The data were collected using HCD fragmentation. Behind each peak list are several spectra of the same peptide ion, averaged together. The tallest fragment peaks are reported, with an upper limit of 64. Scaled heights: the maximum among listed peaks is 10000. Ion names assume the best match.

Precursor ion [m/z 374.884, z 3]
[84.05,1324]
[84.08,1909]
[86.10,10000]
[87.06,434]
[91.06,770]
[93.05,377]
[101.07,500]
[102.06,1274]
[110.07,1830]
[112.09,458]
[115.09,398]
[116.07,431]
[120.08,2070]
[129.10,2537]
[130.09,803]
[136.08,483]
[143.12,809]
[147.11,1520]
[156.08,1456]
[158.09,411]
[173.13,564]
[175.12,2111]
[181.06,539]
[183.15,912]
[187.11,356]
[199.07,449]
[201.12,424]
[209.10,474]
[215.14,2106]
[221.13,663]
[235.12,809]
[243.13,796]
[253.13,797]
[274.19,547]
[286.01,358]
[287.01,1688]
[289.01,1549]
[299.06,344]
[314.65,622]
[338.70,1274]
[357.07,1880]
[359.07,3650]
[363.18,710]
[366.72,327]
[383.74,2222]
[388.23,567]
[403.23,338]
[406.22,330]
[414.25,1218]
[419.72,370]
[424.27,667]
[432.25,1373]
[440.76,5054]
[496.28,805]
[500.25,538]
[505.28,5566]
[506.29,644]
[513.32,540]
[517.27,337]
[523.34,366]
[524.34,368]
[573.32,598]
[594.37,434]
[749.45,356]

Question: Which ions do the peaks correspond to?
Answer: 86.10 (Imm-L/I); 505.28 (y9++); 440.76 (y8++); 383.74 (y7++); 175.12 (y1); 215.14 (a2); 432.25 (y8-NH3++); 84.05 (Imm-E-H2O); 102.06 (Imm-E); 414.25 (y4); 243.13 (b2); 424.27 (int. RVPA); 513.32 (y5); 112.09 (Imm-R-NH3); 87.06 (Imm-N); 158.09 (y1-NH3); 749.45 (y7-NH3)

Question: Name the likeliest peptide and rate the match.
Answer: LENPRVPAAR, probability 99%

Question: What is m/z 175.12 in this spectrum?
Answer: m/z 175.12 is assigned as y1, that is, the last residue (R), charge 1+.

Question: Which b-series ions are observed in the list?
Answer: b2.

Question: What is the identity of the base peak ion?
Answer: For m/z 86.10, the assignment is Imm-L/I: the immonium ion of leucine or isoleucine.